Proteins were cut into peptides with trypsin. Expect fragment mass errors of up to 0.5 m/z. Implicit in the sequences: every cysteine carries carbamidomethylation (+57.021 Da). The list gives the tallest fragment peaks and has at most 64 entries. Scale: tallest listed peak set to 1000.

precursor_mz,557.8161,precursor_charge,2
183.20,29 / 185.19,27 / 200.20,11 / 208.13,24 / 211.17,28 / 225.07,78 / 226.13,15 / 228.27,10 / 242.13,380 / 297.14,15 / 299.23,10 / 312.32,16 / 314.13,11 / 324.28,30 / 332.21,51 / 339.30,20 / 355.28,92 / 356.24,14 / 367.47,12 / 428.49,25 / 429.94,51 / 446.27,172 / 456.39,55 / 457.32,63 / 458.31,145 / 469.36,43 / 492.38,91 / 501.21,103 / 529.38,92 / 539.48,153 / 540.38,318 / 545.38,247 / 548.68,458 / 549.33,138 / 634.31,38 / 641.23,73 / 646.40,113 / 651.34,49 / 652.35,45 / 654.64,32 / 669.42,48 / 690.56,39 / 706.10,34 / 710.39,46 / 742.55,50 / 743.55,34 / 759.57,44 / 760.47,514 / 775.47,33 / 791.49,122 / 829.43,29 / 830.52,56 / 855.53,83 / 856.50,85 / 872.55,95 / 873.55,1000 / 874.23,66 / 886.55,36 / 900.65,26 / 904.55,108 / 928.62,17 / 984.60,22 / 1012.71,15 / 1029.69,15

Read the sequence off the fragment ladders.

The precursor ion at m/z 557.8161 carries charge 2+, so its neutral mass is 1113.618 Da.

y ions read from the C-terminal end; the starting point is water plus a proton (19.018):
y(n) 185.19: +166.17 = a gap (residues unknown)
y(n) 332.21: +147.02 = F
y(n) 446.27: +114.06 = N
y(n) 545.38: +99.11 = V
y(n) 646.40: +101.02 = T
y(n) 760.47: +114.07 = N
y(n) 873.55: +113.08 = L/I
MH+ minus the last y ion: 241.07 = a gap (could be K/Q + L/I, in either order)

b series, N-terminal residue first, counted from a proton (1.007):
b2 242.13: +241.12 = a gap (could be K/Q + L/I, in either order)
b3 355.28: +113.15 = L/I
b4 469.36: +114.08 = N
b6 669.42: +200.06 = a gap (could be A + E, or L/I + S, or T + V, in either order)
Whole peptide (MH+, less water) minus the last b ion: 427.19 = a gap (residues unknown)

From these steps alone: <gap 241.12>LNTVNF<gap 166.17>. Read L as L or I.

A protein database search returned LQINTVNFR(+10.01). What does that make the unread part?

Gap 241.12 -> LQ (241.143)
Gap 166.17 -> R(+10.01) (166.109)
Calculated mass 1113.617 Da; observed 1113.618 Da.

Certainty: 99%
Explained peaks: y1 (185.19), y2 (332.21), y3 (446.27), y4 (545.38), y5 (646.40), y6 (760.47), y7 (873.55), y8++ (501.21), b2 (242.13), b3 (355.28), b4 (469.36), b6 (669.42), y6-H2O (742.55), y7-H2O (855.53), y7-NH3 (856.50), y8-NH3 (984.60), y8-H2O++ (492.38), b2-NH3 (225.07), b6-H2O (651.34), precursor-H2O++ (548.68), b3 iso1 (356.24)